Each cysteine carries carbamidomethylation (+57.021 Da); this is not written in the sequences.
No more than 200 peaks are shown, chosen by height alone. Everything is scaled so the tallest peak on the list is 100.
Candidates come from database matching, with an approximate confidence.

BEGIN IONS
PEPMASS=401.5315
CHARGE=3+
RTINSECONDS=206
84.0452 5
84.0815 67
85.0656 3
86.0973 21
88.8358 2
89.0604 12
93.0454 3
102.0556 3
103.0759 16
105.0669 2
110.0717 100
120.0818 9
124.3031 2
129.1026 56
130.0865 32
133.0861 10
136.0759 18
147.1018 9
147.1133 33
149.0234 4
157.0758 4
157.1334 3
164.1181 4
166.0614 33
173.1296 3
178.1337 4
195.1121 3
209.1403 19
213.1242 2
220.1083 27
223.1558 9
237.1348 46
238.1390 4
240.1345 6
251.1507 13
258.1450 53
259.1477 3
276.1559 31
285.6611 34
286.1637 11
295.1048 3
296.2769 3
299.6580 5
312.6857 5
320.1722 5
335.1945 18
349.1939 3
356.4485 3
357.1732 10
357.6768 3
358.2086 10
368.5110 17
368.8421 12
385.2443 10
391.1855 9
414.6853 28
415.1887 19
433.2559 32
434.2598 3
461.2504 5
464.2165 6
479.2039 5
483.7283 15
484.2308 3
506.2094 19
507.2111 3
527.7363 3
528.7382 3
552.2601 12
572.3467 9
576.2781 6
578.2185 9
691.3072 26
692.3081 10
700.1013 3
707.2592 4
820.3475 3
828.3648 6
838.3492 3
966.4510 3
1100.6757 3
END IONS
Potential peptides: {"VHLN(-nh3)LHDDEK": "moderate"}
Fragment assignments: Imm-H at 110.0717, Imm-K-NH3 at 84.0815, y1-H2O at 129.1026, y2-H2O at 258.1450, b2 at 237.1348, y1 at 147.1133, y1-NH3 at 130.0865, y2 at 276.1559, Imm-L/I at 86.0973, y4 at 506.2094, a2 at 209.1403, y9+++ at 368.5110, y8++ at 483.7283, internal HL at 251.1507, y9+++ 13C at 368.8421, y9++ at 552.2601, y3 at 391.1855, internal HL-CO at 223.1558, b8++ at 464.2165, internal HLN(-nh3)L at 461.2504, Imm-E-H2O at 84.0452, b2 13C at 238.1390, Imm-E at 102.0556, y8 at 966.4510, y4 13C at 507.2111, y8++ 13C at 484.2308, y2-H2O 13C at 259.1477, b9++ at 528.7382, b6++ at 349.1939

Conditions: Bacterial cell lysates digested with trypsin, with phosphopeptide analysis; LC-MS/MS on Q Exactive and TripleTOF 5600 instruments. Sample conditions: organism: Helicobacter pylori. The protease used was trypsin.